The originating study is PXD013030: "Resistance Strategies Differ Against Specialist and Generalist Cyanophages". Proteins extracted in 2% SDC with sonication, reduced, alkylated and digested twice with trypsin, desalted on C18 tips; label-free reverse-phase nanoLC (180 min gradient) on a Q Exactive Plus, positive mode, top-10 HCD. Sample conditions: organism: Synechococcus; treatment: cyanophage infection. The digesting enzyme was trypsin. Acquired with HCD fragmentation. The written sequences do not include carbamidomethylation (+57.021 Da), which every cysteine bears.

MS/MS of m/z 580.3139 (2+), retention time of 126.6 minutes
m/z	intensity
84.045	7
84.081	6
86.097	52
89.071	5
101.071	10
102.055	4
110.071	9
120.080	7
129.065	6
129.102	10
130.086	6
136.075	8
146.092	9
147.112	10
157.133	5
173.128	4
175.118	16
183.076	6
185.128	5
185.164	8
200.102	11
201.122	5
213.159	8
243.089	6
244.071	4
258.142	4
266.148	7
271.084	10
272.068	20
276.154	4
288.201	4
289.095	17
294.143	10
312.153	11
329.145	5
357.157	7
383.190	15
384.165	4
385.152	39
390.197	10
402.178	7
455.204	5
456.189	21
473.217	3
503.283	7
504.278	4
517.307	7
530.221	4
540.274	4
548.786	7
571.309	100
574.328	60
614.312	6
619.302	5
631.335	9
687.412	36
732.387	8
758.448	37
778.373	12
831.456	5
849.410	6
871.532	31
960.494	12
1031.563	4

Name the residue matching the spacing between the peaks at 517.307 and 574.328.
The difference is 57.021, which corresponds to glycine (G), residue mass 57.021.

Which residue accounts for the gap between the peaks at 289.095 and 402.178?
Gap of 113.083 observed, consistent with residue mass 113.084 for leucine or isoleucine (L/I).

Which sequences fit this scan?
QCLALGTQLR
Assignment confidence: 99%

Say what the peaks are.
{"84.045": "immonium Q-NH3", "86.097": "immonium L/I", "101.071": "a1", "157.133": "int LA-CO", "175.118": "y1", "185.128": "int LA", "271.084": "b2-H2O", "272.068": "b2-NH3", "288.201": "y2", "289.095": "b2", "384.165": "b3-H2O", "385.152": "b3-NH3", "402.178": "b3", "455.204": "b4-H2O", "456.189": "b4-NH3", "473.217": "b4", "517.307": "y4", "571.309": "parent-H2O++", "574.328": "y5", "687.412": "y6", "758.448": "y7", "871.532": "y8", "1031.563": "y9"}